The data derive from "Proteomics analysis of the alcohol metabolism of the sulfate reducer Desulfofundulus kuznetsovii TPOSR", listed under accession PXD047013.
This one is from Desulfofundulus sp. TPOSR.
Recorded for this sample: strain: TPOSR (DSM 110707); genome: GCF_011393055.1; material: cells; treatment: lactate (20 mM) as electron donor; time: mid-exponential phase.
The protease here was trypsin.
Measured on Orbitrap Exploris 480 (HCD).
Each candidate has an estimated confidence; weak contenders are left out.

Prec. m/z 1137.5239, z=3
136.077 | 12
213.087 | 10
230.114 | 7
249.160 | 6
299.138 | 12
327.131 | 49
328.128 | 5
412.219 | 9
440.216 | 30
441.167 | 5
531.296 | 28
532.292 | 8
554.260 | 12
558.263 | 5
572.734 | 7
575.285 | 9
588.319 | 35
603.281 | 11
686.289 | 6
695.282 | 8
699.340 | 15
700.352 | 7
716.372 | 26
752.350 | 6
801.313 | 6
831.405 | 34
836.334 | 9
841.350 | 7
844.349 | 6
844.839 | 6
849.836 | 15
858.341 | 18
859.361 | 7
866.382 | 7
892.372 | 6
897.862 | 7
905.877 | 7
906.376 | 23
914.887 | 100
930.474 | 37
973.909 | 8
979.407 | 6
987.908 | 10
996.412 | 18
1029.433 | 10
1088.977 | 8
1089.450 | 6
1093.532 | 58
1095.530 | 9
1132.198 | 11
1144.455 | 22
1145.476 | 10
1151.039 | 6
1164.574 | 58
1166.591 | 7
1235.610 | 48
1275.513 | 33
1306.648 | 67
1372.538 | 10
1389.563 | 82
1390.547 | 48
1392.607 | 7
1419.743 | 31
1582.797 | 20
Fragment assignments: y4 (531.296); y5 +G (588.319); y6 +Q (716.372); y7 +D (831.405); y8 +V (930.474); y9 +Y (1093.532); y10 +A (1164.574); y11 +A (1235.610); y12 +A (1306.648); y13 +I (1419.743); y14 +Y (1582.797); b3 +SAA (230.114); b9 (866.382); b10 +Y (1029.433); b11 +D (1144.455); b11^2+ (572.734); b12 +M (1275.513); b13 +N (1389.563); b13^2+ (695.282); b15^2+ +PD (801.313); b16^2+ +N (858.341); b17^2+ +L (914.887); b18^2+ +Y (996.412); y6-17 (699.340); b13-17 (1372.538); b16-17^2+ (849.836); b17-18^2+ (905.877); b17-17^2+ (906.376); b18-17^2+ (987.908); int. PD (213.087); int. NPD (327.131); int. PDNL (440.216); int. PDNLY (603.281); immonium Y (136.077)
Rank 1: SAAANAEHNYDMNPDNLYIAAAYVDQGPTWK (prob. 0.99)
Modifications: none
Molecular formula: C150H216N40O50S
Calculated monoisotopic mass: 3409.5310 Da
Error: +5.5 ppm
Cleavages seen: 19 of 30
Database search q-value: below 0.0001
Protein: Large ribosomal subunit protein uL22 (rplV, A0A1M6G8B6)
Residues: 53-83
Neutral mass: 3409.550 Da
Residues whose order the peaks leave open: S1-A3, A4-N9, P14-D15, P28-K31